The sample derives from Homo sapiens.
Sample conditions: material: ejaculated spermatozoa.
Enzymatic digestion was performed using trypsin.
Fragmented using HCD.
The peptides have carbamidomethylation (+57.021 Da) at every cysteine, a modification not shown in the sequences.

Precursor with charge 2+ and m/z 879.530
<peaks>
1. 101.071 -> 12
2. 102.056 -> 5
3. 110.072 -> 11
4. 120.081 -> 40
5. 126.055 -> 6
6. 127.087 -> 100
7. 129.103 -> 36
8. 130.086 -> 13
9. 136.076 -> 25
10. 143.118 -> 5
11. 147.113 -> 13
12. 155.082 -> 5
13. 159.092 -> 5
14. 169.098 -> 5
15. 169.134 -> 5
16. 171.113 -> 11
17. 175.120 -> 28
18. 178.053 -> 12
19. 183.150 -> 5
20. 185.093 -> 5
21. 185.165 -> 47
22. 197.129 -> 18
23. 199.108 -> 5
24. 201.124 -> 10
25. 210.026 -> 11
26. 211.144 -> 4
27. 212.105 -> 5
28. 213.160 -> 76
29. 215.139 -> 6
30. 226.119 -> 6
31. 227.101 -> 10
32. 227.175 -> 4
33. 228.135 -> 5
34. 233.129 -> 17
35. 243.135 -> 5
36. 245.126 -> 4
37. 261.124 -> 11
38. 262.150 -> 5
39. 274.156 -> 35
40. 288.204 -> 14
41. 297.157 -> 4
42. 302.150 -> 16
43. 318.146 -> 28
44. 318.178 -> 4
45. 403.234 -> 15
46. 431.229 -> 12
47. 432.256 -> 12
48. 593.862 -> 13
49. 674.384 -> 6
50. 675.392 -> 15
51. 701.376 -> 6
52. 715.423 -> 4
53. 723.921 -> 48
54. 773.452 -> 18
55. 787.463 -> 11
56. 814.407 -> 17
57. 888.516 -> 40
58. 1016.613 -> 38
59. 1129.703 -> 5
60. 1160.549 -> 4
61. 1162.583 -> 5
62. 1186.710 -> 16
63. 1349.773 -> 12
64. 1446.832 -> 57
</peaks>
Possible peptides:
1) LVVPYGLKTLLEGISR: 99%
Formula: C82H140N20O22 | Share of listed intensity explained: 58% | Cleavages seen: 12 of 15 | Protein match: Calcium-binding tyrosine phosphorylation-regulated protein (CABYR, O75952) | Residues: 8-23
Annotated peaks: 102.056 (Imm-E), 136.076 (Imm-Y), 143.118 (internal-GL-28), 169.134 (internal-VP-28), 171.113 (internal-GL), 175.120 (y1), 185.165 (a2), 197.129 (internal-VP), 201.124 (internal-IS), 213.160 (b2), 215.139 (internal-TL), 227.175 (internal-LL), 233.129 (internal-PY-28), 243.135 (internal-LE), 245.126 (y2-17), 261.124 (internal-PY), 262.150 (y2), 318.146 (internal-PYG), 431.229 (internal-PYGL), 432.256 (y4), 593.862 (y11^2), 674.384 (y6), 675.392 (y12^2), 723.921 (y13^2), 773.452 (y14^2), 787.463 (y7), 888.516 (y8), 1016.613 (y9), 1129.703 (y10), 1186.710 (y11), 1349.773 (y12), 1446.832 (y13)